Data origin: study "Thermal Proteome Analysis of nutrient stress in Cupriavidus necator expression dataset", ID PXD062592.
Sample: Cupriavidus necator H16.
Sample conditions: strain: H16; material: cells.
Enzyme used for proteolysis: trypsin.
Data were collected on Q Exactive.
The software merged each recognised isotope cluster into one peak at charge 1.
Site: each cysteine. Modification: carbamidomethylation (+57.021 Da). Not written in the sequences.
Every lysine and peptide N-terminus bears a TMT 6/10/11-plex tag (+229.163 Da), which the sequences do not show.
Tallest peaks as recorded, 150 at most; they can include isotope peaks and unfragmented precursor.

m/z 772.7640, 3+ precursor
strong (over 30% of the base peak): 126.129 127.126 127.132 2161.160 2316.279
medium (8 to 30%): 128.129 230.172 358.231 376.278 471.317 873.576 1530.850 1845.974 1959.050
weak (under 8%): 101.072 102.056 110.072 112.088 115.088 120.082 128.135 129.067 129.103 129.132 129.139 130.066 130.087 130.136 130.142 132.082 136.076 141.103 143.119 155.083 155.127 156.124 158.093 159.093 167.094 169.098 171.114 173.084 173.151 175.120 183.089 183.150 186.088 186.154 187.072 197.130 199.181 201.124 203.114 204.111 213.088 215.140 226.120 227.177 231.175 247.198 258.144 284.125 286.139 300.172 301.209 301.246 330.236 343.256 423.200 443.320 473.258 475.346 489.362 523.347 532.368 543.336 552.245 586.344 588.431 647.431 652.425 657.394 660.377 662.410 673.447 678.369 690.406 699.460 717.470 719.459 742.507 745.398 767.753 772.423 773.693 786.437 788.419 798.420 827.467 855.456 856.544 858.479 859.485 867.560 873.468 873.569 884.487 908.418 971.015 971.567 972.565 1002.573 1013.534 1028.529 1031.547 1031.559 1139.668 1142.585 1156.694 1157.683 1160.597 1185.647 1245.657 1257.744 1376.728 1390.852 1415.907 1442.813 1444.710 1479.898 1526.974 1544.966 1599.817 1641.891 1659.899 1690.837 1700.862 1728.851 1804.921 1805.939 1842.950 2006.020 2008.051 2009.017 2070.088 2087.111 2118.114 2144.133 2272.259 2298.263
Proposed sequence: QIWESWTPADREIVK
How sure: 99%
Modifications: only the fixed ones | Explained intensity: 68% | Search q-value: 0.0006 | Protein match: DctP family TRAP transporter solute-binding subunit (H16_A1328, Q0KC03) | Residues: 251-265 | Order taken from the database: P8-D10
Explained peaks: y1 376.278, y2 475.346, y3 588.431, y4 717.470, y5 873.569, y8 1156.694, y9 1257.744, y11 1530.850, y12 1659.899, y13 1845.974, y14 1959.050, b1 358.231, b2 471.317, b3 657.394, b4 786.437, b5 873.468, b7 1160.597, b11 1599.817, b12 1728.851, b14++ 971.015, y4-H2O 699.460, y5-NH3 856.544, y6-NH3 971.567, y8-NH3 1139.668, y12-H2O 1641.891, b5-H2O 855.456, b7-H2O 1142.585, a1 330.236, a2 443.320, a12 1700.862, p 2316.279, internal-PAD 284.125, imm. Q 101.072, imm. E 102.056, imm. R-NH3 112.088, imm. W 159.093, tag ion 230.172, reporter 126.129, reporter 127.126, reporter 127.132, reporter 128.129, reporter 128.135, reporter 129.132, reporter 129.139, reporter 130.136, reporter 130.142, tag ion isotope 231.175, y6-NH3 isotope 972.565